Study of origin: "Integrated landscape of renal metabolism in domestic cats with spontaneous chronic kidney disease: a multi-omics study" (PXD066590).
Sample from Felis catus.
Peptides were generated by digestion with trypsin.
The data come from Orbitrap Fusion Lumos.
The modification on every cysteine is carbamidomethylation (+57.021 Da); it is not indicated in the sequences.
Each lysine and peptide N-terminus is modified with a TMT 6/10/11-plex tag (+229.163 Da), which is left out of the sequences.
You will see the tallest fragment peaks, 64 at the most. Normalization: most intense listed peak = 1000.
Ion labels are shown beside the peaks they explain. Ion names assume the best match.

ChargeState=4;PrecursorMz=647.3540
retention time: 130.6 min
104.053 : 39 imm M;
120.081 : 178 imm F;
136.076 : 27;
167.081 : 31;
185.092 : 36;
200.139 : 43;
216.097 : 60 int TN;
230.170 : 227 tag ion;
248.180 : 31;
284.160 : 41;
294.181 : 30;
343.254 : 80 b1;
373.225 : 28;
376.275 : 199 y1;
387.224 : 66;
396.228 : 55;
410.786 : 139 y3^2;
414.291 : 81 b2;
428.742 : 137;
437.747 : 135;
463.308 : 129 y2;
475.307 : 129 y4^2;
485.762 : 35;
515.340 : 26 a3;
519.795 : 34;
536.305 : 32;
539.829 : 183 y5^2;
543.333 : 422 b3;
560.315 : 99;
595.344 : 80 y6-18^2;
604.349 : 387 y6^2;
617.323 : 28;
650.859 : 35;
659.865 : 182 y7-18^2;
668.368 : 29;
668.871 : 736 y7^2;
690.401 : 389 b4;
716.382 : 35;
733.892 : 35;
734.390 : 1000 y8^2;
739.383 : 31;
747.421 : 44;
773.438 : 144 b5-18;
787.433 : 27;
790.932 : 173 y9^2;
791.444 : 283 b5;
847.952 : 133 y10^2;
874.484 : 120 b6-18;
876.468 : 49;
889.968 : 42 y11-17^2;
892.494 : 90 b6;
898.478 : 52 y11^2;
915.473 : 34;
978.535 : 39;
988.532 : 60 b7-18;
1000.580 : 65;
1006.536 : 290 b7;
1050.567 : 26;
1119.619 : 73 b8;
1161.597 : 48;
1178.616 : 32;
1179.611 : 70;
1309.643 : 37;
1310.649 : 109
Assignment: IAEFTTNLMEEEEKSK
Assignment confidence: 0.99
Modifications: only the fixed ones
Formula: C105[13C]12H191N22[15N]3O37S
Share of listed intensity explained: 79%
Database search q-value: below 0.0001
Protein: Myosin-9 (MYH9, A0ABI7YXZ1)
Residues: 1022-1037
Precursor neutral mass: 2585.387 Da